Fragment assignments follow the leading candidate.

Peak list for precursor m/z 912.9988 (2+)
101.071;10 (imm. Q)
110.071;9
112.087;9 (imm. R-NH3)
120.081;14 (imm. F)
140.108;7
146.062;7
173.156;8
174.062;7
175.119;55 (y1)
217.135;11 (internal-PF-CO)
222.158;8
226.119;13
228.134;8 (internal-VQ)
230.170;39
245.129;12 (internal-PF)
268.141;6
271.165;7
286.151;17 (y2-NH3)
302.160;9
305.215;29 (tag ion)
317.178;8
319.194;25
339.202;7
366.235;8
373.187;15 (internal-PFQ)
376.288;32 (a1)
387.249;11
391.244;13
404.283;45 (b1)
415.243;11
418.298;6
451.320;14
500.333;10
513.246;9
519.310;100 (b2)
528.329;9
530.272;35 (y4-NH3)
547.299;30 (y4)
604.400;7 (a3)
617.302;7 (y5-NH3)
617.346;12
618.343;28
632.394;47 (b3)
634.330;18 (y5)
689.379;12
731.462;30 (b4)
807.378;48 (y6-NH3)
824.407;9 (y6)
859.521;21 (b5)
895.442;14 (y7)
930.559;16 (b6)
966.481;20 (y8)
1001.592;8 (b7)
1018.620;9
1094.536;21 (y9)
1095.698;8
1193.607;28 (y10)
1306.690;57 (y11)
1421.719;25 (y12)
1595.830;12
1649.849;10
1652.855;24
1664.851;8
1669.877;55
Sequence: (+304.21)-VDIVQAAW(+3.99)SPFQR - probable
Monoisotopic mass: 1823.9855 Da
Matched intensity: 65%
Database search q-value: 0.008
From protein: Vitamin K-dependent gamma-carboxylase (GGCX, P38435)
Location: 486-498
Taxon: Homo sapiens
Observed mass: 1823.983 Da
Order taken from the database: P10-Q12

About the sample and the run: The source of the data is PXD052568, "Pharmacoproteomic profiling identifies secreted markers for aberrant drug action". The biological source of the sample is Homo sapiens. Experimental condition: strain: HepaRG. The protein sample was treated with trypsin for digestion.